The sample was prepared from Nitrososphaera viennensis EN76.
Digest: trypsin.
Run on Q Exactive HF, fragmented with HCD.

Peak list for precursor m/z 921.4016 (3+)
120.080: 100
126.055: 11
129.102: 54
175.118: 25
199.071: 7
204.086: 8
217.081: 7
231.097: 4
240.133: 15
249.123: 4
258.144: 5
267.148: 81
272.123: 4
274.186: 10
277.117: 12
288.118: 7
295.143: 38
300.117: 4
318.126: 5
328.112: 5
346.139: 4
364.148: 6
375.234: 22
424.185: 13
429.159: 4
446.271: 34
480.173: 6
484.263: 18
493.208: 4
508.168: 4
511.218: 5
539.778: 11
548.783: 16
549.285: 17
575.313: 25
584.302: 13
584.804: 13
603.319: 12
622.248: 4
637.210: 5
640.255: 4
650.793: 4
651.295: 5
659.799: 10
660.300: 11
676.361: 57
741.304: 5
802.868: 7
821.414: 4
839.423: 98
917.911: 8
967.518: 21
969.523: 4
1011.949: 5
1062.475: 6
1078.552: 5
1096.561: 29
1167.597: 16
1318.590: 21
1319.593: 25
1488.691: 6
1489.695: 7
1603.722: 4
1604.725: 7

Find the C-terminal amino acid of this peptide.
Residue: arginine (R).

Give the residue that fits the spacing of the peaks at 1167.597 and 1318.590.
The distance between the peaks is 150.993, which fits the residue mass of cysteine (C) with trioxidation, 150.994.

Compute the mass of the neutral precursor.
2761.183 Da, calculated as (m/z − 1.00728) × 3.

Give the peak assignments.
mz,ion
120.080,Imm-F
839.423,y7
267.148,a2
676.361,y6
295.143,b2
446.271,y4
1096.561,y9
175.118,y1
1319.593,y11 13C
575.313,y5
375.234,y3
967.518,y8
1318.590,y11
484.263,y8++
549.285,y9++ 13C
548.783,y9++
1167.597,y10
240.133,EK-H2O internal
584.302,y10++
584.804,y10++ 13C
424.185,b3
277.117,FE internal
660.300,y11++ 13C
539.778,y9-H2O++
274.186,y2
659.799,y11++
1489.695,y13 13C
217.081,ES internal
199.071,ES-H2O internal
1604.725,y14 13C
480.173,C[+47.9847]AEK internal
1488.691,y13
364.148,FES internal
651.295,y11-H2O++ 13C
258.144,EK internal
1078.552,y9-H2O
511.218,b4
318.126,SET internal
741.304,b6
300.117,SET-H2O internal
231.097,ET internal
821.414,y7-H2O
249.123,FE-CO internal
1603.722,y14
622.248,b5-H2O
493.208,b4-H2O
650.793,y11-H2O++
346.139,FES-H2O internal
640.255,b5

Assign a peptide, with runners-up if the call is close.
FFESETSTTEDGIC[+47.9847]AEKYTEATVR (confidence 90%)